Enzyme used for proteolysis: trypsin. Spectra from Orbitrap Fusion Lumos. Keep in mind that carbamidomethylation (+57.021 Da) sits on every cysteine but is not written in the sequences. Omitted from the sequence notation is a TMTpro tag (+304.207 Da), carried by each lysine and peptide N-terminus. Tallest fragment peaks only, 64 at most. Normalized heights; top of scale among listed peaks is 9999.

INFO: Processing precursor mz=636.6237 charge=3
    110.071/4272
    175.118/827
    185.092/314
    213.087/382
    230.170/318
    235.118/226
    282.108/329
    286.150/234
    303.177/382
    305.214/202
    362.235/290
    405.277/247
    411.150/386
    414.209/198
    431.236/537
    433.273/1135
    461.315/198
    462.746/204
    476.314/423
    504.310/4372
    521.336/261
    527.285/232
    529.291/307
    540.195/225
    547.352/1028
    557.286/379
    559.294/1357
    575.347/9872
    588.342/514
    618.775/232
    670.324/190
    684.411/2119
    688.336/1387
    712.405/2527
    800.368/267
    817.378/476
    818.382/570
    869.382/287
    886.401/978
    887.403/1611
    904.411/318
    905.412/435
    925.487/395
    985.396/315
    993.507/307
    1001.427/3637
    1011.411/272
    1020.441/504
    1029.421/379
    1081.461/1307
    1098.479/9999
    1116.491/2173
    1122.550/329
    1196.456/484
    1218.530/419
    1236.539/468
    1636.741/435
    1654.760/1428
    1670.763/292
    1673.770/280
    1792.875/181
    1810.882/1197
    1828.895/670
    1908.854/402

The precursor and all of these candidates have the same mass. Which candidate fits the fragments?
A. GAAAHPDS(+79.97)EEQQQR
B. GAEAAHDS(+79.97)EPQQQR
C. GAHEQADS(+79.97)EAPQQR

Candidate A, GAAAHPDS(+79.97)EEQQQR. Looking at matched b and y ions, we get 13 for A, 6 for B and 5 for C.

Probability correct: 99%
Labelled peaks: 175.118 y_1; 303.177 y_2; 431.236 y_3; 559.294 y_4; 688.336 y_5; 817.378 y_6; 1196.456 y_9; 362.235 b_1; 433.273 b_2; 504.310 b_3; 575.347 b_4; 712.405 b_5; 462.746 b_7²⁺; 286.150 y_2-NH3; 414.209 y_3-NH3; 670.324 y_5-H2O; 886.401 y_7-H3PO4; 1001.427 y_8-H3PO4; 1098.479 y_9-H3PO4; 993.507 b_8-H3PO4; 1122.550 b_9-H3PO4; 818.382 b_13-H3PO4²⁺; 405.277 a_2; 476.314 a_3; 547.352 a_4; 684.411 a_5; 185.092 internal-PD-CO; 213.087 internal-PD; 235.118 internal-HP; 110.071 imm H; 305.214 tag ion